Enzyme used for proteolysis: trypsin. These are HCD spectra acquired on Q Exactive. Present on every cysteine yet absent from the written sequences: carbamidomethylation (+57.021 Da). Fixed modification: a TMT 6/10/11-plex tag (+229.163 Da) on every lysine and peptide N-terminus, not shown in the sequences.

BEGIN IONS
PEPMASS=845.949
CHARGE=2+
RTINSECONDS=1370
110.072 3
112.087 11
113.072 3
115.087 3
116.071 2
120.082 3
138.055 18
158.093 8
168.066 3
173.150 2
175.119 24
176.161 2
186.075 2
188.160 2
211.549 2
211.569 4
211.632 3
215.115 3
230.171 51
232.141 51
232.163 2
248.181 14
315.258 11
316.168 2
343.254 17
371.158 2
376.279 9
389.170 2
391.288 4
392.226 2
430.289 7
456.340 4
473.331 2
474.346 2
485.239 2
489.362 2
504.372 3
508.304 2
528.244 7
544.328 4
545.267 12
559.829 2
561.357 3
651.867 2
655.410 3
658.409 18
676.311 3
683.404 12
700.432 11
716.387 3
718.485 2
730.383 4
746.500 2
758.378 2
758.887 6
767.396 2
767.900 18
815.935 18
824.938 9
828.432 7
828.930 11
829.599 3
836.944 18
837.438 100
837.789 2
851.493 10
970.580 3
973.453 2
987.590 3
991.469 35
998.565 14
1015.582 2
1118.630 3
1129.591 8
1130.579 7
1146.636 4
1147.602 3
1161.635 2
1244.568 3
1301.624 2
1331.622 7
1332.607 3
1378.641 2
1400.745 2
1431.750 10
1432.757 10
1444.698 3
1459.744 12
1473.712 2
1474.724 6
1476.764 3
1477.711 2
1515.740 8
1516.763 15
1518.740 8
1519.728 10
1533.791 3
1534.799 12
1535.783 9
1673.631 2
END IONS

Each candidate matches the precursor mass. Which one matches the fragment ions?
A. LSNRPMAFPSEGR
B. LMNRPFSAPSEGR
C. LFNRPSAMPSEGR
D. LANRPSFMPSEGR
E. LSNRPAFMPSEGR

(E)

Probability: 99%
Marked peaks:
112.087  imm(R-NH3)
120.082  imm(F)
158.093  y(1)-NH3
175.119  y(1)
215.115  y(2)-NH3
230.171  intact tag
232.141  y(2)
315.258  a(1)
316.168  int(PAF)
343.254  b(1)
371.158  int(PSEG)
430.289  b(2)
508.304  b(7)++
528.244  y(5)-NH3
544.328  b(3)
545.267  y(5)
676.311  y(6)
683.404  b(4)-NH3
700.432  b(4)
730.383  b(11)++
758.887  b(12)++
836.944  p-H2O++
837.438  p-NH3++
851.493  b(6)-NH3
973.453  y(9)-H2O
987.590  a(7)
991.469  y(9)
998.565  b(7)-NH3
1015.582  b(7)
1118.630  a(8)
1129.591  b(8)-NH3
1146.636  b(8)
1244.568  y(11)-NH3
1331.622  y(12)-NH3
1459.744  b(11)
1516.763  b(12)